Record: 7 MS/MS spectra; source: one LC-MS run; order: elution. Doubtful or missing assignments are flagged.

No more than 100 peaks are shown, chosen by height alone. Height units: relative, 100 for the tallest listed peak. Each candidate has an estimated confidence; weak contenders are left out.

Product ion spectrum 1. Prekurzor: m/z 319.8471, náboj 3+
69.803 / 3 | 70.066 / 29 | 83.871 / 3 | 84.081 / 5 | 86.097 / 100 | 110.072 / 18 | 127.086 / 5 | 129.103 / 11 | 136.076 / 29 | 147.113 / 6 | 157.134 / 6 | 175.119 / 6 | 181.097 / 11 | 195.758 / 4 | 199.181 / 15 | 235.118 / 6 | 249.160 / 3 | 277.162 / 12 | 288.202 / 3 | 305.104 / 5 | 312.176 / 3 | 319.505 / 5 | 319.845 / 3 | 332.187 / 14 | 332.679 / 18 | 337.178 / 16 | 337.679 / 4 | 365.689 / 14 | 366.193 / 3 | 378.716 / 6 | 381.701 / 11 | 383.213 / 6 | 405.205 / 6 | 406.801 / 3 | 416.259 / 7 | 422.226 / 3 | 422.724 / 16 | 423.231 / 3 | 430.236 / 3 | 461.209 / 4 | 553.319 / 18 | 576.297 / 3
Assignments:
- L/I immonium, 86.097
- y4, 553.319
- H immonium, 110.072
- y4^2, 277.162
- y3, 416.259
- b4, 405.205
- y1, 175.119
- precursor^3, 319.845
- y2, 288.202
Sequence: FASVHQLR - 60%

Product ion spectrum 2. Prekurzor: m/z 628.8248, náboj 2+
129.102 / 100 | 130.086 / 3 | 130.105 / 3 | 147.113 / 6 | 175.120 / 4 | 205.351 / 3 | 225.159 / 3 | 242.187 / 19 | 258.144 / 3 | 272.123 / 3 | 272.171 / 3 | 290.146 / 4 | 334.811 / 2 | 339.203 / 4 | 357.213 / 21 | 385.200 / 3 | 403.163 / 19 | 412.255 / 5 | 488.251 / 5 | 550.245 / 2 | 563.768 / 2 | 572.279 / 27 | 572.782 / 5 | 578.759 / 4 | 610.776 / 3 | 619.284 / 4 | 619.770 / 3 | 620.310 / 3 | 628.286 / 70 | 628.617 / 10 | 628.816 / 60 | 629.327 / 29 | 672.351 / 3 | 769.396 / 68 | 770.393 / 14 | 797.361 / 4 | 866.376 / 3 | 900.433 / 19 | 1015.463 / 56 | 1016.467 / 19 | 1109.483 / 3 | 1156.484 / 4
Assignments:
- y7, 769.396
- y9, 1015.463
- y10^2, 572.279
- b3, 357.213
- b2, 242.187
- y8, 900.433
- y9 iso1, 1016.467
- y7 iso1, 770.393
- y10^2 iso1, 572.782
- b4, 488.251
- y1, 175.120
- b3-H2O, 339.203
- b2-NH3, 225.159
- y6, 672.351
- precursor-NH3^2, 620.310
- y7^2, 385.200
- y2, 272.171
- y10-NH3^2, 563.768
Sequence: LKDMPTNANPR - 99%

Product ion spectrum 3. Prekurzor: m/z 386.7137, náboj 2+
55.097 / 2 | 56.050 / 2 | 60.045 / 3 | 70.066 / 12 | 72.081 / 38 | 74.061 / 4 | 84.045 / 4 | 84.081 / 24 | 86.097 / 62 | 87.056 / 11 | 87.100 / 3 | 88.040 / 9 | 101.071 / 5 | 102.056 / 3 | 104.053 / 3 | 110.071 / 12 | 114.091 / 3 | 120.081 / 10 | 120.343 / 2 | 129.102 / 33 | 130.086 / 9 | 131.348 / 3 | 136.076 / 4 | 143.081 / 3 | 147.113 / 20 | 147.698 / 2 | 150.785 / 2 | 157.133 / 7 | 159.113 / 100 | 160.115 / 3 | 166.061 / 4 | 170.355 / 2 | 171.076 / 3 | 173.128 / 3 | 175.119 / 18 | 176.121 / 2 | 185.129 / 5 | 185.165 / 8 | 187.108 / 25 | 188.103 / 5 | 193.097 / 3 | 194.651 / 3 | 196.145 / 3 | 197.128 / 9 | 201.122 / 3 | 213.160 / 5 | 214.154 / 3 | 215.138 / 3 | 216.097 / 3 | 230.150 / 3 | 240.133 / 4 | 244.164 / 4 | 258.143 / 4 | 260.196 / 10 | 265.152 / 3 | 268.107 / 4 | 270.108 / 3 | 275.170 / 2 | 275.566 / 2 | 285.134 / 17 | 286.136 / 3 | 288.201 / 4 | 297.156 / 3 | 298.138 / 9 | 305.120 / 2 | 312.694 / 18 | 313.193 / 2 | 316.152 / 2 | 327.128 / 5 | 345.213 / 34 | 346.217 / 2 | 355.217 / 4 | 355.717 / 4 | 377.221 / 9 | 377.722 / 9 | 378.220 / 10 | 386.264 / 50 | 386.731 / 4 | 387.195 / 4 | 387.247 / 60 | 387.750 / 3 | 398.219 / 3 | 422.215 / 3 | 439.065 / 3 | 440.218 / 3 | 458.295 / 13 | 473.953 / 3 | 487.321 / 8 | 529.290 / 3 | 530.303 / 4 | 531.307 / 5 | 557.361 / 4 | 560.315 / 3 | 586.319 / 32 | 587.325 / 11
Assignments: nothing assigned
Sequence: none found

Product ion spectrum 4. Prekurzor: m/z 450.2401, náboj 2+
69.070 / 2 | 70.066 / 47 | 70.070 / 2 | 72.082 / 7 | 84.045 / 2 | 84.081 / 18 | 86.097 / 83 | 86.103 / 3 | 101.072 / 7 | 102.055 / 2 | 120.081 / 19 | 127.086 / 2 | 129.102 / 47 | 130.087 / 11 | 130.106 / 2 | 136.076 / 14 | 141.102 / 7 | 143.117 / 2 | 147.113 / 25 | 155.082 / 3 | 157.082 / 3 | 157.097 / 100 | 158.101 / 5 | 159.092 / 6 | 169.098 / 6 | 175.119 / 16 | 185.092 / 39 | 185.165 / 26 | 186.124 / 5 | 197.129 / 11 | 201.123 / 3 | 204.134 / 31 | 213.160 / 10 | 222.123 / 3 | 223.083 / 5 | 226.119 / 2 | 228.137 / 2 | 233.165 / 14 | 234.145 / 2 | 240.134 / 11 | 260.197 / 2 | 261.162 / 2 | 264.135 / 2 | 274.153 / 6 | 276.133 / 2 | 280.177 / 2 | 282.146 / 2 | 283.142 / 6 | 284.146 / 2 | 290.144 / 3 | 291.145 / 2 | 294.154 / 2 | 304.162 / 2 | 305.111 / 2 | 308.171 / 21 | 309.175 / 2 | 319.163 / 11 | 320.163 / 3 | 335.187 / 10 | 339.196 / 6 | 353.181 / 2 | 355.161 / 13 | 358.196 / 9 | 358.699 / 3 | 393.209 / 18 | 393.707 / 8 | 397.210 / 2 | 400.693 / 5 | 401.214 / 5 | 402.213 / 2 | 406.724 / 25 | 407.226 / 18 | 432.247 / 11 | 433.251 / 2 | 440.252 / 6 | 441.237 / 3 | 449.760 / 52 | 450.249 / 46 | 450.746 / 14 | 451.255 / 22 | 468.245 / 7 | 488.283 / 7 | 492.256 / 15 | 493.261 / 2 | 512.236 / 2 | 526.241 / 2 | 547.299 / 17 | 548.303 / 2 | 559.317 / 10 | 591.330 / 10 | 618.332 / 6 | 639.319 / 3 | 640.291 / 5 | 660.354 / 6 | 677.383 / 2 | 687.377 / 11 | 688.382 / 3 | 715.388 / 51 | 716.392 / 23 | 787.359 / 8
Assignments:
- a2, 157.097
- y6, 715.388
- P immonium, 70.066
- b2, 185.092
- y7^2, 406.724
- y6 iso1, 716.392
- F immonium, 120.081
- y7^2 iso1, 407.226
- y4, 547.299
- y1, 175.119
- y6^2, 358.196
- Q immonium, 101.072
- y5, 618.332
- y4^2, 274.153
- a2 iso1, 158.101
- precursor-H2O^2, 441.237
- y6^2 iso1, 358.699
- Q-NH3 immonium, 84.045
- y4 iso1, 548.303
- b4, 353.181
- b3-H2O, 264.135
- b3, 282.146
Sequence: SPPAPQFR - 65%

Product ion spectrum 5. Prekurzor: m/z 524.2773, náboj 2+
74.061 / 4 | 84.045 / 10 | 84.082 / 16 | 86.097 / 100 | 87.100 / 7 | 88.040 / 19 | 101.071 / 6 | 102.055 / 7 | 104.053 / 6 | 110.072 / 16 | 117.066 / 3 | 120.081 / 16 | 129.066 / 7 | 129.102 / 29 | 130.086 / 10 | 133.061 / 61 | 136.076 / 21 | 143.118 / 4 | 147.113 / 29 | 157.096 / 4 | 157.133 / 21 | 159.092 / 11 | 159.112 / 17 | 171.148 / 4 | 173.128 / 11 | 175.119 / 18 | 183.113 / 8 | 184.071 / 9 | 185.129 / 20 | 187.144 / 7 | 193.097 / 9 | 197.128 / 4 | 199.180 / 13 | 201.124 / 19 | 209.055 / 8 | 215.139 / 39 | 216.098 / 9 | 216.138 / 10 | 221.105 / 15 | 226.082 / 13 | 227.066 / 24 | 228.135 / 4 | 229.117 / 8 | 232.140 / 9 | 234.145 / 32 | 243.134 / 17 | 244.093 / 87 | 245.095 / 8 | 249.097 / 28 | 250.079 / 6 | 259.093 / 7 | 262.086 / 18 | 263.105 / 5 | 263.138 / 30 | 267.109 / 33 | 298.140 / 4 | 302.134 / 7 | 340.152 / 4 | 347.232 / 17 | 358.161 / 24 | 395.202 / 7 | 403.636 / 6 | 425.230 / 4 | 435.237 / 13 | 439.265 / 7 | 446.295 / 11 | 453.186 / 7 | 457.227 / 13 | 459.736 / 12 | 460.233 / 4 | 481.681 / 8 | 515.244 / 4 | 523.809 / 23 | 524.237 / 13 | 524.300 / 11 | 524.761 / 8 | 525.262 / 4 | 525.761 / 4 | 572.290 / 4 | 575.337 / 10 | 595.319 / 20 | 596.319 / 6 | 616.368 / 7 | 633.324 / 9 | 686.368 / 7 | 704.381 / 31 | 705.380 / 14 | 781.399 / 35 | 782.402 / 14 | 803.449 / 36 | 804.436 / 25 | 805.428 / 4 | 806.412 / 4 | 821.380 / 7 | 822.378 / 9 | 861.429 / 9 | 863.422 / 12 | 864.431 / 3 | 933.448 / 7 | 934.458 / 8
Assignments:
- L/I immonium, 86.097
- b2, 244.093
- y4-NH3^2, 215.139
- y7, 803.449
- y2, 234.145
- y6, 704.381
- y1, 147.113
- y1-H2O, 129.102
- b2-NH3, 227.066
- internal VEE, 358.161
- a1, 88.040
- y3, 347.232
- K-NH3 immonium, 84.082
- y6 iso1, 705.380
- b2-H2O, 226.082
- internal VEEV, 457.227
- y4, 446.295
- E-H2O immonium, 84.045
- y2-H2O, 216.138
- y1-NH3, 130.086
- y5, 575.337
- a2, 216.098
- b2 iso1, 245.095
- E immonium, 102.055
- y6-H2O, 686.368
- L/I immonium iso1, 87.100
- Q immonium, 101.071
- internal VEE-H2O, 340.152
Sequence: DQVEEVISK selected as M+1 - 90%

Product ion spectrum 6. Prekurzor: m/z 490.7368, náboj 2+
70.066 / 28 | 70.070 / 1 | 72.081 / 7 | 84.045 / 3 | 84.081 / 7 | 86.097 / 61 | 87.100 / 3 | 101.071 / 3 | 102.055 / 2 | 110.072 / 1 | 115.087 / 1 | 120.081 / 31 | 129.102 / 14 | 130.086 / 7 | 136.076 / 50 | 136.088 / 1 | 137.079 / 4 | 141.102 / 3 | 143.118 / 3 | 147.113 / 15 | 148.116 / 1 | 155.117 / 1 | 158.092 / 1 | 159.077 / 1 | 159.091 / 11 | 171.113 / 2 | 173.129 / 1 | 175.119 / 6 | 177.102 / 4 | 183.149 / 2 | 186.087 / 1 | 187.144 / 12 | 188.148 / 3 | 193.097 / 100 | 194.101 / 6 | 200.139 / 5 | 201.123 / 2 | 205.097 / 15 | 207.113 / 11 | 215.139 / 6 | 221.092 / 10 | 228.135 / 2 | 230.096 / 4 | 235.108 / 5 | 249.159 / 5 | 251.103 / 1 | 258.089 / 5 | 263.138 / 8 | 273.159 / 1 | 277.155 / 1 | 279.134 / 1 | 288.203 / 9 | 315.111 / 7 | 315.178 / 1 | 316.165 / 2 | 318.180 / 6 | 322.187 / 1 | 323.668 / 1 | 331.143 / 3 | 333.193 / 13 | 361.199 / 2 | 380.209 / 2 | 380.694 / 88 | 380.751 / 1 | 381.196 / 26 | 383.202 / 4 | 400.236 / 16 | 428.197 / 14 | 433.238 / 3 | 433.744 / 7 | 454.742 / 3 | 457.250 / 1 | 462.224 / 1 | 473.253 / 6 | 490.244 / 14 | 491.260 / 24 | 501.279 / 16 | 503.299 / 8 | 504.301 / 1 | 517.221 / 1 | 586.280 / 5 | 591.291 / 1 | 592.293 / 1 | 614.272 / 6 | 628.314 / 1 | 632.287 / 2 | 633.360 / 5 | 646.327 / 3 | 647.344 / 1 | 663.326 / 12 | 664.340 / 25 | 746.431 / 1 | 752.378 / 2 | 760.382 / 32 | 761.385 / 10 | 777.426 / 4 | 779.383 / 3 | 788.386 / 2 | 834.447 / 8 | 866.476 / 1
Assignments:
- a2, 193.097
- y6^2, 380.694
- L/I immonium, 86.097
- Y immonium, 136.076
- y6, 760.382
- P immonium, 70.066
- y6^2 iso1, 381.196
- y1, 147.113
- y1-H2O, 129.102
- internal PC[+57.0215]GL, 428.197
- y2, 333.193
- y5, 663.326
- W immonium, 159.091
- b2, 221.092
- y6 iso1, 761.385
- y4, 503.299
- K-NH3 immonium, 84.081
- internal PC[+57.0215]G, 315.111
- y1-NH3, 130.086
- a2 iso1, 194.101
- internal PC[+57.0215]GLW, 614.272
- internal PC[+57.0215], 258.089
- internal PC[+57.0215]-CO, 230.096
- Y immonium iso1, 137.079
- L/I immonium iso1, 87.100
- internal GL-CO, 143.118
- internal C[+57.0215]GL, 331.143
- internal GL, 171.113
- y2-NH3, 316.165
- y7^2, 462.224
- y1 iso1, 148.116
- y4 iso1, 504.301
- internal C[+57.0215]GLW, 517.221
Sequence: GYPC[+57.0215]GLWK - 90%

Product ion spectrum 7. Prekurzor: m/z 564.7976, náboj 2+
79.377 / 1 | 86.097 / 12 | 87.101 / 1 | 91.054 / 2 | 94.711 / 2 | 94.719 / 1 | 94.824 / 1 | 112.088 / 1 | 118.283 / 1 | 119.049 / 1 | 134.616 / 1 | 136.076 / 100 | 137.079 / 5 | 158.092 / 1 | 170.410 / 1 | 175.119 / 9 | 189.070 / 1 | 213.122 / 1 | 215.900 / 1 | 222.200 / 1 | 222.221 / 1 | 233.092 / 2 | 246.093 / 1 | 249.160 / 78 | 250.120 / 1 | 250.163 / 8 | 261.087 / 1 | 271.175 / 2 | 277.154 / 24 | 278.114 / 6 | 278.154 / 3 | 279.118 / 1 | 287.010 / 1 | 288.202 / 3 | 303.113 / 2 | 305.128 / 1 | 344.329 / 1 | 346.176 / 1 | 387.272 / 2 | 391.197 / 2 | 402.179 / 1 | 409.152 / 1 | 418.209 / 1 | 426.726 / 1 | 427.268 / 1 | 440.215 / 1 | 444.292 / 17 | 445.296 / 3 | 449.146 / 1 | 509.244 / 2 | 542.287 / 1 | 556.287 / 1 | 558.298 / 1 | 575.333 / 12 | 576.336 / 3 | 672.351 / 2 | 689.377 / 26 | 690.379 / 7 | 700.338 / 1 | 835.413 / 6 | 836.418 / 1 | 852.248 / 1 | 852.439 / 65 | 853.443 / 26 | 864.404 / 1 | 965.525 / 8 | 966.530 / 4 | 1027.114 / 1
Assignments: nothing assigned
Sequence: unknown

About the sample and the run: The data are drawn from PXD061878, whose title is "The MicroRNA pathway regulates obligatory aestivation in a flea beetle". The sample was sourced from Psylliodes chrysocephalus. Experimental condition: material: whole body, adult females (pool of 4). Digest: trypsin. Run on Q Exactive, fragmented with HCD.